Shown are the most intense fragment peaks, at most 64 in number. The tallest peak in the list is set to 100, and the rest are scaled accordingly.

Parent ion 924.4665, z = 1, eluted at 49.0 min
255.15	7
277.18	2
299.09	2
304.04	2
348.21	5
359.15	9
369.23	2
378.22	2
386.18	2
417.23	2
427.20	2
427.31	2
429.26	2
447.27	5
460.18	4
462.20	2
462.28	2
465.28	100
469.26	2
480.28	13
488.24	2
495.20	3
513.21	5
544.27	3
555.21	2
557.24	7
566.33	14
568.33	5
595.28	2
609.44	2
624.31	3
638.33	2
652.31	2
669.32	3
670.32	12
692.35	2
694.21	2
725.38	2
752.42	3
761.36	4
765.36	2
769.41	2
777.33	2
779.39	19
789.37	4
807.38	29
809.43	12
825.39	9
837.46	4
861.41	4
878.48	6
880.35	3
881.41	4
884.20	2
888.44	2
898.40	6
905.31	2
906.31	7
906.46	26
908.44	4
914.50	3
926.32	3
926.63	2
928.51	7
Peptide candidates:
1. DGWTPLHV [99%]
Mods: none
Formula: C43H61N11O12
Monoisotopic mass: 923.4501 Da
Precursor mass error: +9.9 ppm
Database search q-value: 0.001
Protein match: Ankyrin repeat and SOCS box protein 7 (ASB7, Q9H672)
Position in protein: 116-123
Neutral mass: 923.459 Da
Order not fixed by the main ion series: none
Peaks accounted for: 465.28 y(4) | 807.38 b(7) | 906.46 precursor-H2O | 779.39 a(7) | 566.33 y(5) | 670.32 b(6) | 809.43 y(7) | 359.15 b(3) | 255.15 y(2) | 557.24 b(5) | 447.27 y(4)-H2O | 789.37 b(7)-H2O | 460.18 b(4) | 752.42 y(6) | 652.31 b(6)-H2O

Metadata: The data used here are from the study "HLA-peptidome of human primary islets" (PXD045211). The material is from Homo sapiens. The analysis was done without digesting the sample with a protease. Source instrument: timsTOF SCP.